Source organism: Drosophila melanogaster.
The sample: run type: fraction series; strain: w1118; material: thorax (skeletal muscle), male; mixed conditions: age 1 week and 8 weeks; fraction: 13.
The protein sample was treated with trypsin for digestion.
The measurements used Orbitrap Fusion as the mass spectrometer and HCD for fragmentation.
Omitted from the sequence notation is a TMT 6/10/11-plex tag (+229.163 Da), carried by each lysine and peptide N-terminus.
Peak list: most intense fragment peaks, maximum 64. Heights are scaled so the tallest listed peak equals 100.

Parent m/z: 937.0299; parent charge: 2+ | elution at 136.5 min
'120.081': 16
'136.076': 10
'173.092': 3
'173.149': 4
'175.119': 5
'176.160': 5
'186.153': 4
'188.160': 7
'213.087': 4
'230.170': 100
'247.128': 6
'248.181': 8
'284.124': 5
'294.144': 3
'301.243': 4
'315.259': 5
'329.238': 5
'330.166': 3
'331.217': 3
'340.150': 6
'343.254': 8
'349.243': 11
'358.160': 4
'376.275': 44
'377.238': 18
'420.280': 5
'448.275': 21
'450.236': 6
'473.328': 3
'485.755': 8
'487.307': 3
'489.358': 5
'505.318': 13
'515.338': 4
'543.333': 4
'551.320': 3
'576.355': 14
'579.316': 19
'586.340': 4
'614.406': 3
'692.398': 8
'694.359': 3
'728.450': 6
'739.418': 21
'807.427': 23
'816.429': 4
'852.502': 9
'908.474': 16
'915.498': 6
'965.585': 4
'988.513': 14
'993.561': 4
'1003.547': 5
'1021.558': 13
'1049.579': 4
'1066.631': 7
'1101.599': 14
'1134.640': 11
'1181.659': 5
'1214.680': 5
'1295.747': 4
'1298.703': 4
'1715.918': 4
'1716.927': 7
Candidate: FAMLDTLIYAEK, probability 99%
Modifications: only the fixed ones | Chemical formula: C82[13C]8H143N15[15N]2O23S | Calculated monoisotopic mass: 1872.0473 Da | Precursor mass error: -1.1 ppm | Explained intensity: 67% | Backbone bonds with an ion: 11 of 11 | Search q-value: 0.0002 | From protein: Cytochrome P450 4p1 (Cyp4p1, Q9V558) | Location: 290-301 | Species: Drosophila melanogaster | Precursor neutral mass: 1872.045 Da
Peaks accounted for:
120.081	immonium F
136.076	immonium Y
230.170	whole tag
330.166	int LDT
349.243	a1
376.275	y1
377.238	b1
420.280	a2
448.275	b2
487.307	y2-H2O
505.318	y2
551.320	a3
576.355	y3
579.316	b3
692.398	b4
739.418	y4
807.427	b5
852.502	y5
908.474	b6
965.585	y6
993.561	a7
1003.547	b7-H2O
1021.558	b7
1066.631	y7
1134.640	b8
1181.659	y8